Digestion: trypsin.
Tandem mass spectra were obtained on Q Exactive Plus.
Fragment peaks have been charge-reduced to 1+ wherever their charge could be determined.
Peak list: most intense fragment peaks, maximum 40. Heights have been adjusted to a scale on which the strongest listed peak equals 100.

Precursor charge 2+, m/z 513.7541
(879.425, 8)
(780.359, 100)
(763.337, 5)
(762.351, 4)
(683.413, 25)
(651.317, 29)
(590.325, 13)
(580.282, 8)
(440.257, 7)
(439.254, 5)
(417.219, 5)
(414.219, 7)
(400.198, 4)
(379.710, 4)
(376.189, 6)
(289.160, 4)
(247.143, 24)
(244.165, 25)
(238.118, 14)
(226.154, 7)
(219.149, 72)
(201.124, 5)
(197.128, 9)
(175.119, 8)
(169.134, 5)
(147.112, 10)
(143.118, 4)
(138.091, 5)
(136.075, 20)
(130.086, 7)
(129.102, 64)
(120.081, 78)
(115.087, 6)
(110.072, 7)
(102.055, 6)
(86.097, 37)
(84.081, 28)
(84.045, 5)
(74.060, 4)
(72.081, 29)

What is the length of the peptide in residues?
Peptide length = 8 residues.

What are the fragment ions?
m/z 175.119: y1
m/z 289.160: y2
m/z 417.219: y3
m/z 580.282: y4
m/z 651.317: y5
m/z 780.359: y6
m/z 879.425: y7
m/z 247.143: b2
m/z 376.189: b3
m/z 400.198: y3-17
m/z 762.351: y6-18
m/z 763.337: y6-17
m/z 219.149: a2
m/z 72.081: immonium V
m/z 84.045: immonium E-18
m/z 102.055: immonium E
m/z 120.081: immonium F
m/z 136.075: immonium Y

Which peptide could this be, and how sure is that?
FVEAYQNR, high